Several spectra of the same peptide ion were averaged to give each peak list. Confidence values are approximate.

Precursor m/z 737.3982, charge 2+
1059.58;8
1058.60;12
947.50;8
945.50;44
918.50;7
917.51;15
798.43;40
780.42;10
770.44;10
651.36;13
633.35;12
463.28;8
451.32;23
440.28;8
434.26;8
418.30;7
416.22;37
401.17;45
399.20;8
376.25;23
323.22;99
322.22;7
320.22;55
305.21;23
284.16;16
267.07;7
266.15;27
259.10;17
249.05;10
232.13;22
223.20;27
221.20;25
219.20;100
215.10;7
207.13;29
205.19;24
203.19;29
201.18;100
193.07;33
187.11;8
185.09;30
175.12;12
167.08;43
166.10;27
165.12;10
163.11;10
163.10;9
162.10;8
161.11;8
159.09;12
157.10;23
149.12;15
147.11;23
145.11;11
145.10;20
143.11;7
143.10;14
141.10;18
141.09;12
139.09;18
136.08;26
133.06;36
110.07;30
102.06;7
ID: [iTRAQ8plex]-ASSTFFIPSVN (secure)
Mods: an iTRAQ 8-plex tag on the N-terminus; Elemental formula: C61[13C]7H104N15[15N]O20; Bond coverage: 8 of 10
Labelled peaks: y1 133.06 | y2 232.13 | y4 416.22 | b1 376.25 | b2 463.28 | b4 651.36 | b5 798.43 | b6 945.50 | b7 1058.60 | y2-NH3 215.10 | y4-NH3 399.20 | b4-H2O 633.35 | b5-H2O 780.42 | a5 770.44 | a6 917.51 | whole tag 305.21 | a6 13C 918.50

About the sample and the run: organism=Escherichia coli. Fragmentation type: HCD.